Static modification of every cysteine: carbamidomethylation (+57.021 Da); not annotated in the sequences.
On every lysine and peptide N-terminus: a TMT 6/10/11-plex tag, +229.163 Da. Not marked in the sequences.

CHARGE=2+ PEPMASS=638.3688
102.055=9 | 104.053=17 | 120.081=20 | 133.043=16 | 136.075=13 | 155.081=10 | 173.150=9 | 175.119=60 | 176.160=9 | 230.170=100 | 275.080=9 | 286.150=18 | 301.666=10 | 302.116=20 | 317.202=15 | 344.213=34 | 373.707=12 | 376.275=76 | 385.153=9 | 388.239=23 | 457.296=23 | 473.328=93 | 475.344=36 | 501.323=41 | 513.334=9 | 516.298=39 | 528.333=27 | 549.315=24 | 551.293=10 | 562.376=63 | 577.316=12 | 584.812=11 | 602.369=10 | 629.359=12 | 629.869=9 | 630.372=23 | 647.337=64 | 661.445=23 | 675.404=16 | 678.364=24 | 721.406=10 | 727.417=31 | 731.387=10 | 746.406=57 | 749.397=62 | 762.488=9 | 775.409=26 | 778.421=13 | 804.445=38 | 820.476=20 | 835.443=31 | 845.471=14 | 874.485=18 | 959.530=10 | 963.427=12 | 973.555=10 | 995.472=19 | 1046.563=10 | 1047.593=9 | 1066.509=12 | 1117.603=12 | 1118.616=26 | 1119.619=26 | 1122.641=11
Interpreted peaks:
m/z 102.055: imm E
m/z 120.081: imm F
m/z 175.119: y(1)
m/z 230.170: intact tag
m/z 286.150: y(2)-NH3
m/z 317.202: b(1)
m/z 388.239: b(2)
m/z 473.328: a(3)
m/z 501.323: b(3)
m/z 549.315: y(4)
m/z 629.359: precursor-H2O^2+
m/z 727.417: b(5)
m/z 775.409: y(6)
m/z 874.485: b(6)
m/z 959.530: y(8)
m/z 973.555: b(7)
Ranked matches: {"SALPEFVQR": 0.99}
Mods: only the fixed ones; Theoretical neutral mass: 1274.7186 Da; Precursor error: +3.5 ppm; Share of listed intensity explained: 33%; Bonds covered: 7 of 8

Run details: This one is from Oceanidesulfovibrio marinus. Sample details: run type: fraction series; strain: CS1; material: cells. Protein digestion was performed with trypsin. Measured on Q Exactive Plus (HCD).